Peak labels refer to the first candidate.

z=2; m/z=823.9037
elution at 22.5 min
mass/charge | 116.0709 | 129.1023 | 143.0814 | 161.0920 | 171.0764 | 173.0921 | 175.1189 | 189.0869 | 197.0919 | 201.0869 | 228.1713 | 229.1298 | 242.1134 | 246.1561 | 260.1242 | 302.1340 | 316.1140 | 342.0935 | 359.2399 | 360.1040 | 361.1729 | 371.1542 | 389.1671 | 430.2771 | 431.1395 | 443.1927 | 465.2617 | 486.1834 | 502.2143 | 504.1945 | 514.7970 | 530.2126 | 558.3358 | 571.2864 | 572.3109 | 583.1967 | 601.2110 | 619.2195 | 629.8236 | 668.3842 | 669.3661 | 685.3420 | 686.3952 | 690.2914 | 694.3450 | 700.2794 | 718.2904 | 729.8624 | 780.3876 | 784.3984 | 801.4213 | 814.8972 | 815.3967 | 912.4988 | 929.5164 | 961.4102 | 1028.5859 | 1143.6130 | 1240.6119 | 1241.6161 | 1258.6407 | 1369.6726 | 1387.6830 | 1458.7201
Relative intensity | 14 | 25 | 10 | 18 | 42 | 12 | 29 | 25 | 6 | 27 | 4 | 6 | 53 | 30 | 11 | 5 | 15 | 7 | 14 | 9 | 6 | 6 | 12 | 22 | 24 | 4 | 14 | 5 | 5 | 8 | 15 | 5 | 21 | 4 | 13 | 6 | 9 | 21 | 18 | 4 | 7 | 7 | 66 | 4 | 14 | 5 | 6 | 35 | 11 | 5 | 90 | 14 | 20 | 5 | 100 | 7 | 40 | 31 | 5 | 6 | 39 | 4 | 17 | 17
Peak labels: 175.1189 is y_1; 246.1561 is y_2; 359.2399 is y_3; 430.2771 is y_4; 558.3358 is y_5; 686.3952 is y_6; 801.4213 is y_7; 929.5164 is y_8; 465.2617 is y_8^2; 1028.5859 is y_9; 514.7970 is y_9^2; 1143.6130 is y_10; 572.3109 is y_10^2; 1258.6407 is y_11; 629.8236 is y_11^2; 1387.6830 is y_12; 694.3450 is y_12^2; 1458.7201 is y_13; 729.8624 is y_13^2; 780.3876 is y_14^2; 189.0869 is b_2; 260.1242 is b_3; 389.1671 is b_4; 504.1945 is b_5; 619.2195 is b_6; 718.2904 is b_7; 961.4102 is b_9; 229.1298 is y_2-17; 669.3661 is y_6-17; 784.3984 is y_7-17; 912.4988 is y_8-17; 1241.6161 is y_11-17; 1369.6726 is y_12-18; 685.3420 is y_12-18^2; 171.0764 is b_2-18; 242.1134 is b_3-18; 371.1542 is b_4-18; 486.1834 is b_5-18; 601.2110 is b_6-18; 700.2794 is b_7-18; 161.0920 is a_2; 361.1729 is a_4; 690.2914 is a_7; 814.8972 is prec-18^2; 815.3967 is prec-17^2; 173.0921 is int(TA); 201.0869 is int(AE); 228.1713 is int(VK); 302.1340 is int(TAE); 316.1140 is int(AED); 342.0935 is int(EDD-18); 360.1040 is int(EDD); 431.1395 is int(AEDD)
Best hit: STAEDDVKDQQAIAR
Confidence in the match: secure, 99%
Modified residues: none
Chemical formula: C66H111N21O28
Calculated mass: 1645.7907 Da
Precursor mass error: +1.3 ppm
Cleavages seen: 14 of 14
Source protein: LD23647p (Dmel\CG5787, Q9VK59)
Position in protein: 899-913
Measured neutral mass: 1645.793 Da

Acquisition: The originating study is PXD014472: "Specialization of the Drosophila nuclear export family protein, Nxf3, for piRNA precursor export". The sample originates from Drosophila melanogaster. Sample conditions: strain: w1118; material: ovary; genotype: wild type (control); time: 3-5 days old; treatment: Nxf3 immunoprecipitation; extract: anti-Nxf3 immunoprecipitate, on-bead trypsin digest. Digestion of the proteins employed trypsin. Acquired on Q Exactive HF with HCD.